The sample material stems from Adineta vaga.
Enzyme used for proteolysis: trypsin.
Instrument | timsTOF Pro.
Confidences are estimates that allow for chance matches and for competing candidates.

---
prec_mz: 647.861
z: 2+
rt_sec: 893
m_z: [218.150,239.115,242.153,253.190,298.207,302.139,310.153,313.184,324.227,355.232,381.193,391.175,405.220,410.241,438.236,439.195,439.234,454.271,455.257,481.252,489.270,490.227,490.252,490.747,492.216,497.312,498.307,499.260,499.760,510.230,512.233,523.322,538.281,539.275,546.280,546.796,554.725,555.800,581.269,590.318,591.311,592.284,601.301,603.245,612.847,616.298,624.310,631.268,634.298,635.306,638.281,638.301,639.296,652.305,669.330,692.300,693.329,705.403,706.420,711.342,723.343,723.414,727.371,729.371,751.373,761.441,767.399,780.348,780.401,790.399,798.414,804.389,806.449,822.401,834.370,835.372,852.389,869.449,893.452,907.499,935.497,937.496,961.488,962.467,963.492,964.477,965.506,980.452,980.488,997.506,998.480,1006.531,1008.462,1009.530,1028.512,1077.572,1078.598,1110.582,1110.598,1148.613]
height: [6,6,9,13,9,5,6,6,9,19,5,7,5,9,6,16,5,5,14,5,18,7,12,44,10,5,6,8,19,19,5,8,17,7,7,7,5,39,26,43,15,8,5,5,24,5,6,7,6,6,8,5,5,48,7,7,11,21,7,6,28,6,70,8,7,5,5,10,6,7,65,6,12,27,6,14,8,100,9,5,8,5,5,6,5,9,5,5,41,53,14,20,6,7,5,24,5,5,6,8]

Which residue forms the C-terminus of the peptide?
Residue: lysine (K).

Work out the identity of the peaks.
y2+ +AK 218.150
y5+ +EAA 489.270
y6+ +T 590.318
y7+ +H 727.371
y8+ +A 798.414
y9+ +A 869.449
y10+ +Q 997.506
y10++ 499.260
y11+ +L 1110.582
y11++ 555.800
b3+ +ALL 298.207
b5+ +QA 497.312
b7+ +AH 705.403
b8+ +T 806.449
b9+ +E 935.497
b10+ +A 1006.531
b11+ +A 1077.572
b12+ +A 1148.613
y8-H2O+ 780.401
y10-NH3+ 980.488
y10-H2O++ 490.252
y10-NH3++ 490.747
y11-H2O++ 546.796
a9+ 907.499
int(HT) 239.115
int(LQ) 242.153
int(AHT) 310.153
int(LLQ) 355.232
int(AHTE) 439.195

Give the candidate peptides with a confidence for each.
ALLQAAHTEAAAK - 0.95

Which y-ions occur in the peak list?
y2, y5, y6, y7, y8, y9, y10 and y11.

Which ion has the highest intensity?
Ion: y9+. m/z: 869.449. Corresponds to the last 9 residues (AAHTEAAAK), charge 1+.

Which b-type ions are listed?
b3, b5, b7, b8, b9, b10, b11 and b12.

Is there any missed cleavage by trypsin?
No missed cleavages.